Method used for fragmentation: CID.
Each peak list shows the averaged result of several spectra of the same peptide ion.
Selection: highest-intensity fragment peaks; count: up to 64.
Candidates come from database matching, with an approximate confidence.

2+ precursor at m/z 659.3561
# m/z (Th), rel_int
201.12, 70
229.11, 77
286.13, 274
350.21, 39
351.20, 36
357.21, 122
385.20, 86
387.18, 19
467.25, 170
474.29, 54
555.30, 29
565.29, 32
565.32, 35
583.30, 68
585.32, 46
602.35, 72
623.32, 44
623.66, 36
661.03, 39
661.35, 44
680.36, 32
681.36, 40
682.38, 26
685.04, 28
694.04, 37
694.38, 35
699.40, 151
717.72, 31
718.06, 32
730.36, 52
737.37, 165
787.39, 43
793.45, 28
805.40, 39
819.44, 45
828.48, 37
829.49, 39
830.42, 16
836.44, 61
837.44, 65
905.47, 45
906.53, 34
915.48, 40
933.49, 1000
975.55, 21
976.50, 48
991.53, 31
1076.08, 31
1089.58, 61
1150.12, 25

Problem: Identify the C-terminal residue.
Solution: Lysine, symbol K.

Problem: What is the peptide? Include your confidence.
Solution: DLGVPVGDTLFGK
Probability correct: 99%

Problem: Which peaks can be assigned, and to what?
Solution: 933.49 (y9); 286.13 (b3); 467.25 (y9^2); 737.37 (y7); 357.21 (a4); 385.20 (b4); 229.11 (b2); 201.12 (a2); 583.30 (int(PVGDTL)); 837.44 (y8 13C); 836.44 (y8); 1089.58 (y11); 915.48 (y9-18); 351.20 (y3); 565.32 (y5); 680.36 (y6); 387.18 (int(GDTL))

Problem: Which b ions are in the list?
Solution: b2, b3 and b4.

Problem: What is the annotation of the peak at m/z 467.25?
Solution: m/z 467.25 = y9^2; the last 9 residues (PVGDTLFGK), charge 2+.